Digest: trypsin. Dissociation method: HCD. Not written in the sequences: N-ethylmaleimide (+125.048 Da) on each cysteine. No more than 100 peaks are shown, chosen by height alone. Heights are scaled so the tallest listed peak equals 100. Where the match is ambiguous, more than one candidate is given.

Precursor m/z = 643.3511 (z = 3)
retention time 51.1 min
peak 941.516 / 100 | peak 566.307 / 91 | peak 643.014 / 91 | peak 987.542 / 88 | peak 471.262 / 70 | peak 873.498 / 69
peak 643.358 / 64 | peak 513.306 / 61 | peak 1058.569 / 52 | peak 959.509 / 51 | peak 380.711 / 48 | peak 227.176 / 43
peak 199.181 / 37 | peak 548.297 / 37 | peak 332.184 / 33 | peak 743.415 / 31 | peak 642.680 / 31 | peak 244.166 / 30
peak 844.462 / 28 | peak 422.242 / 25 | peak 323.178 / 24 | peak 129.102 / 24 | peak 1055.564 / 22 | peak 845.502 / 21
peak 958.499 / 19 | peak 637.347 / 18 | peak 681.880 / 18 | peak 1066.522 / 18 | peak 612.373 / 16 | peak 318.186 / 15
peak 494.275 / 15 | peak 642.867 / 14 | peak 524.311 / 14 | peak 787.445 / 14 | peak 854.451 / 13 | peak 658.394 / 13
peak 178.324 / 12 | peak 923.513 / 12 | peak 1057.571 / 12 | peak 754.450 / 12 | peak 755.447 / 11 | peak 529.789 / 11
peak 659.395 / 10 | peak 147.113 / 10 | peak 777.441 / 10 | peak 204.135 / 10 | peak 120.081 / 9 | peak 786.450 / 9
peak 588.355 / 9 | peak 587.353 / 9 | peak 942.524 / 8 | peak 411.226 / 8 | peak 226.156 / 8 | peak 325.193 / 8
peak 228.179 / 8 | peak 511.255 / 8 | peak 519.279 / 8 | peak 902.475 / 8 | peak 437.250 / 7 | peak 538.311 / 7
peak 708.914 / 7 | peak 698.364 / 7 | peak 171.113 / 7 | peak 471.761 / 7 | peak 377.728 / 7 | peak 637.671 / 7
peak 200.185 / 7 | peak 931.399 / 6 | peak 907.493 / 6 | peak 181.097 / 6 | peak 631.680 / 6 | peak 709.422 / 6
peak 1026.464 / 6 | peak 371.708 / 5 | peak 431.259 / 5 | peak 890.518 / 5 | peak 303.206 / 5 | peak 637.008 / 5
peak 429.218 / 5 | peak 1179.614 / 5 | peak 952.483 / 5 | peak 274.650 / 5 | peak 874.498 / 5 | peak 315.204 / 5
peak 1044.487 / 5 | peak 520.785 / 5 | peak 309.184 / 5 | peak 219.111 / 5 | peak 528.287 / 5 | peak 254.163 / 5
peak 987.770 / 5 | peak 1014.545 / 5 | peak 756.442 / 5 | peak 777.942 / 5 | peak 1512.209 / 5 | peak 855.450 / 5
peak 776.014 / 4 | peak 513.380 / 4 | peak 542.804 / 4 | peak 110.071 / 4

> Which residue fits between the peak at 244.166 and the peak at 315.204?
That is a gap of 71.038, so it matches alanine (A) (residue mass 71.037).

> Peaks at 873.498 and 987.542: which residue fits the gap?
The residue mass of asparagine (N) is 114.043, which matches the gap of 114.044.

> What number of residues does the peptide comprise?
Residue count: 19.

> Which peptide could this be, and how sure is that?
RPAPGSPPLNPTMVPTAPK
Estimated confidence: 99%

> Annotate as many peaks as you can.
129.102 (y1-H2O+); 147.113 (y1+); 226.156 (y2-H2O+); 244.166 (y2+); 254.163 (b2+); 274.650 (b6-H2O++); 315.204 (y3+); 323.178 (b7-H2O++); 332.184 (b7++); 371.708 (b8-H2O++); 380.711 (b8++); 422.242 (int PPLN); 429.218 (int PTMV); 437.250 (b9++); 471.262 (y9++); 471.761 (y9++ M+1); 494.275 (b10++); 513.306 (y5+); 519.279 (y10-H2O++); 528.287 (y10++); 538.311 (a6+); 542.804 (b11++); 548.297 (b6-H2O+); 566.307 (b6+); 612.373 (y6+); 637.347 (precursor-H2O+++); 643.358 (precursor+++); 681.880 (y13++); 743.415 (y7+); 844.462 (y8+); 845.502 (a9+); 873.498 (b9+); 874.498 (b9+ M+1); 923.513 (y9-H2O+); 941.516 (y9+); 942.524 (y9+ M+1); 987.542 (b10+); 1055.564 (y10+)